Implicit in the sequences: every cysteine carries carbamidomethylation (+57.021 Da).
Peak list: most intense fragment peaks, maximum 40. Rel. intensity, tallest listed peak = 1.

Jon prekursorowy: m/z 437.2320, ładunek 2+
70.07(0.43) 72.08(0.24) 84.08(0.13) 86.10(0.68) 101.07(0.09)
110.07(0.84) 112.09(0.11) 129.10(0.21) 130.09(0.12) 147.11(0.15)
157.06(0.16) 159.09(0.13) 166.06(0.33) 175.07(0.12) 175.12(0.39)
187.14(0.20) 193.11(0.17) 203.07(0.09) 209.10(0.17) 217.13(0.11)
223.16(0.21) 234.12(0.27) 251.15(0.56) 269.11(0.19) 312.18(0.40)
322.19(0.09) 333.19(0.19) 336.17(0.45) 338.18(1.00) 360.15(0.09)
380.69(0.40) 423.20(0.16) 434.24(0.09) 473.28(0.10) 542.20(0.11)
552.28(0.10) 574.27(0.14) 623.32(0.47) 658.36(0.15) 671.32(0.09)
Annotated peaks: imm V (72.08) | imm L/I (86.10) | imm H (110.07) | imm R-NH3 (112.09) | y1 (175.12) | internal HA (209.10) | a2 (223.16) | b2 (251.15) | b3 (322.19) | y2 (338.18) | y6 2+ (380.69) | internal HAVD (423.20) | y4 (552.28) | y5 (623.32)
Peptide matches: {"LHAVDYR": "99%"}
Modifications: none | Molecular formula: C39H60N12O11 | Precursor error: -1.1 ppm | Cleavages seen: 5 of 6 | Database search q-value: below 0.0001 | Organism: Frankia alni

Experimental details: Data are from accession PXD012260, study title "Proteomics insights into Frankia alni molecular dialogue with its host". The sample under study is from Frankia alni ACN14a. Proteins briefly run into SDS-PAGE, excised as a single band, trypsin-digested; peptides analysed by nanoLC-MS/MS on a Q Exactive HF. Sample conditions: strain: ACN14a. Proteins were digested with trypsin.